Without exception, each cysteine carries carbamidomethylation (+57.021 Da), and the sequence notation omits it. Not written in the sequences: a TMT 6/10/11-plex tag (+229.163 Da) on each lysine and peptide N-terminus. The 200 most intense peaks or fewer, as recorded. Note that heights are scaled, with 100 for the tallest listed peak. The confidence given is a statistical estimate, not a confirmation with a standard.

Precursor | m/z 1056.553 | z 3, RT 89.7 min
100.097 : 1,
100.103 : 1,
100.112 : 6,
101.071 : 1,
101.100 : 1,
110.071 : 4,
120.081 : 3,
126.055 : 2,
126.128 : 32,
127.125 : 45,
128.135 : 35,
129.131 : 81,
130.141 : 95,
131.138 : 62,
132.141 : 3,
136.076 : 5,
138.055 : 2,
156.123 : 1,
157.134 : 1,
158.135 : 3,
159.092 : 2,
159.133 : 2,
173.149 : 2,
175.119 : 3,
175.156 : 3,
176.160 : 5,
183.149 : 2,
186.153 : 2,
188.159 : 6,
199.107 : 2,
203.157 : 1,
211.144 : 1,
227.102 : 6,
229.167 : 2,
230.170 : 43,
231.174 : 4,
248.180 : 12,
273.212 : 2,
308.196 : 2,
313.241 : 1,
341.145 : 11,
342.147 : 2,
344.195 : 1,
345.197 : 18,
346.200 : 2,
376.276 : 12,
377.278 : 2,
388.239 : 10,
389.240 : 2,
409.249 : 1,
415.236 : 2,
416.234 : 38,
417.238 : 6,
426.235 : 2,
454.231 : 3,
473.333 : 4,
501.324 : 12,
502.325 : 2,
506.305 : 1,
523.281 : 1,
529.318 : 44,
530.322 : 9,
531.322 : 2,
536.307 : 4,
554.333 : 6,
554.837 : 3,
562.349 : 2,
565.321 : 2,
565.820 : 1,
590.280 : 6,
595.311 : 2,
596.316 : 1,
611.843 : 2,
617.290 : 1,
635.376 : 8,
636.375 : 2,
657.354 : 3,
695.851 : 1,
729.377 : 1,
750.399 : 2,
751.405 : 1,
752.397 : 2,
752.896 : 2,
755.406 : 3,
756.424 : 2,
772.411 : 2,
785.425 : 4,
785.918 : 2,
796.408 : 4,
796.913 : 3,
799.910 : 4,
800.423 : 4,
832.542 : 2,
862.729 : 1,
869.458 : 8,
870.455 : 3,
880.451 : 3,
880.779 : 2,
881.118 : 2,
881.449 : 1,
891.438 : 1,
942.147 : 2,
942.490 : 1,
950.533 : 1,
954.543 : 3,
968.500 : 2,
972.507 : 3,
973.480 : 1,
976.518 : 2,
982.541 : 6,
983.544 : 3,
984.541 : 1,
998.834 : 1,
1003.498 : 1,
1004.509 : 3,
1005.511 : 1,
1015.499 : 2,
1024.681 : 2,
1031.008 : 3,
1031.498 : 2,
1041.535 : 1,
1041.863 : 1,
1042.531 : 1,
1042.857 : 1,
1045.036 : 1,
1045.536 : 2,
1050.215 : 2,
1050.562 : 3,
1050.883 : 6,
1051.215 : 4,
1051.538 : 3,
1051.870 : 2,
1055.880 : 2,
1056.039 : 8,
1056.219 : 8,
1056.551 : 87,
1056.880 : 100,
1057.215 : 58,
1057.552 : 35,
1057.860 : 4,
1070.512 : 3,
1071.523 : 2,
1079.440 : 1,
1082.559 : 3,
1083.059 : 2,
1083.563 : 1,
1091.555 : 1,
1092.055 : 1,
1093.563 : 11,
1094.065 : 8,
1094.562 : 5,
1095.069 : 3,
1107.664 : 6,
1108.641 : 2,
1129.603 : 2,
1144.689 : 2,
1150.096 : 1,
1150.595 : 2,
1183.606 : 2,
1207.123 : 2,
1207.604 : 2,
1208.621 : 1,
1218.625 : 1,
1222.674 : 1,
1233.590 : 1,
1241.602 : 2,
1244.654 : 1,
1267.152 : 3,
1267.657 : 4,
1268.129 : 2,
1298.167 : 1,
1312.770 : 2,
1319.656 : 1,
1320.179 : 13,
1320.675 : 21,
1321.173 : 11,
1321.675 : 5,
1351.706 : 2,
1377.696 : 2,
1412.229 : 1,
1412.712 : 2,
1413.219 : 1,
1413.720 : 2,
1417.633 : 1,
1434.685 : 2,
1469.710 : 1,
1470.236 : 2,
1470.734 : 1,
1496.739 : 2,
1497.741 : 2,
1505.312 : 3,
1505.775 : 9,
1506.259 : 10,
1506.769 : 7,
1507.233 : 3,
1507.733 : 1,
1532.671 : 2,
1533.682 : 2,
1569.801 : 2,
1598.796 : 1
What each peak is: {"376.28": "y1 +K", "536.31": "y2 +C", "635.38": "y3 +V", "750.40": "y4 +D", "1107.66": "y5 +K", "554.33": "y5^2", "1222.67": "y6 +D", "611.84": "y6^2", "785.43": "y9^2 +FAE", "1045.04": "y14^2", "1093.56": "y15^2 +P", "1150.10": "y16^2 +L", "1207.12": "y17^2 +N", "1320.18": "y19^2 +PE", "1412.23": "y21^2 +AI", "345.20": "b1 +D", "416.23": "b2 +A", "529.32": "b3 +I", "755.41": "b5 +PE", "869.46": "b6 +N", "982.54": "b7 +L", "1267.15": "b19^2", "880.45": "y11-H2O^2", "388.24": "a2", "501.32": "a3", "954.54": "a7", "1050.88": "parent-NH3^3", "1056.55": "parent^3", "183.15": "IP-CO internal", "199.11": "PE-CO internal", "211.14": "IP internal", "227.10": "PE internal", "308.20": "LPP internal", "341.15": "PEN internal", "454.23": "IPEN internal", "617.29": "PPLTAD(+21.98) internal", "120.08": "immonium F", "230.17": "tag ion", "126.13": "reporter", "127.13": "reporter", "128.14": "reporter", "129.13": "reporter", "130.14": "reporter", "131.14": "reporter", "132.14": "reporter isotope", "231.17": "tag ion isotope", "342.15": "PEN internal isotope", "346.20": "b1 isotope", "377.28": "y1 isotope", "389.24": "a2 isotope", "417.24": "b2 isotope", "502.33": "a3 isotope", "530.32": "b3 isotope", "531.32": "b3 2nd isotope", "554.84": "y5^2 isotope", "636.38": "y3 isotope", "751.41": "y4 isotope", "870.46": "b6 isotope", "983.54": "b7 isotope", "984.54": "b7 2nd isotope", "1045.54": "y14^2 isotope", "1051.22": "parent-NH3^3 isotope", "1056.88": "parent^3 isotope", "1057.22": "parent^3 2nd isotope", "1057.55": "parent^3 3rd isotope", "1094.07": "y15^2 isotope", "1094.56": "y15^2 2nd isotope", "1095.07": "y15^2 3rd isotope", "1150.60": "y16^2 isotope", "1267.66": "b19^2 isotope", "1320.68": "y19^2 isotope", "1321.17": "y19^2 2nd isotope", "1321.68": "y19^2 3rd isotope"}
Putative peptide: DAIPENLPPLTADFAEDKDVCK with a sodium ion in place of a proton (+21.982 Da) (unlocalised) (probable, 90%)
Source protein: Albumin (ALB, P02769); Location: 319-340; Organism: Bos taurus; Precursor neutral mass: 3166.637 Da

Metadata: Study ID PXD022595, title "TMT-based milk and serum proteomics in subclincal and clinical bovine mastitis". The sample was taken from Bos taurus. Sample conditions: material: serum. Digestion was done with trypsin. MS instrument: Q Exactive.